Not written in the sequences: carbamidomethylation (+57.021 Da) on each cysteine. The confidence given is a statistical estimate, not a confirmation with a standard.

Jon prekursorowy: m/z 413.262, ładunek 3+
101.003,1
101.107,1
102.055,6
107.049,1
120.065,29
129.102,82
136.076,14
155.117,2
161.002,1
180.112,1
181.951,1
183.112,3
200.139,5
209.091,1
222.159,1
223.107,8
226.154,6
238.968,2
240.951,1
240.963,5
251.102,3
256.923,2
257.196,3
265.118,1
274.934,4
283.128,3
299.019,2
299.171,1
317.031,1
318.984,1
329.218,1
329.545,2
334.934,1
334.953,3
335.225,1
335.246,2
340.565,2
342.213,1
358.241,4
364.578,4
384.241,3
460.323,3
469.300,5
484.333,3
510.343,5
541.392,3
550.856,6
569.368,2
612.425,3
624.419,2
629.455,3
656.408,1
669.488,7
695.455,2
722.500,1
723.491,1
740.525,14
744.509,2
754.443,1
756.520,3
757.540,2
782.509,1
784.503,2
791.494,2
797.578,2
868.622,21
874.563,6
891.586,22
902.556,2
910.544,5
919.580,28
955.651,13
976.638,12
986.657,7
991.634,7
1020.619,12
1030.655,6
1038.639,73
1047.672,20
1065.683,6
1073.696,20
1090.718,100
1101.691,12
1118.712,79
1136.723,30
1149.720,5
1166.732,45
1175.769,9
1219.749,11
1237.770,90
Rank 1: AKKRKKKSYT - secure, 99%
Monoisotopic mass: 1236.7666 Da
Matched intensity: 59%
Backbone bonds with an ion: 9 of 9
From protein: Ubiquitin-ribosomal protein eS31 fusion protein (RPS27A, P62979)
Position in protein: 77-86
Precursor neutral mass: 1236.764 Da
Residues whose order the peaks leave open: none
Explained peaks: 101.107: Imm-K; 102.055: y1-H2O; 120.065: y1; 136.076: Imm-Y; 183.112: b2-NH3; 200.139: b2; 265.118: y2-H2O; 283.128: y2; 484.333: b4; 541.392: internal KKRK; 550.856: b9-H2O(2+); 612.425: b5; 723.491: b6-NH3; 740.525: b6; 754.443: y6; 868.622: b7; 910.544: y7; 955.651: b8; 1020.619: y8-H2O; 1038.639: y8; 1090.718: a9; 1101.691: b9-NH3; 1118.712: b9; 1166.732: y9; 1237.770: p

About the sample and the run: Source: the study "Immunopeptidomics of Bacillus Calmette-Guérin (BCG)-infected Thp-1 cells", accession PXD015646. Conditions of this sample: organism: Homo sapiens infected with Mycobacterium bovis BCG; strain: THP-1; material: macrophage-like cells (PMA-differentiated); treatment: infection with BCG-GFP; extract: HLA class I-bound peptides (W6/32 immunoprecipitation); fraction: pooled even HPLC fractions. These peptides were analyzed without prior protease digestion. Recorded on Orbitrap Fusion Lumos.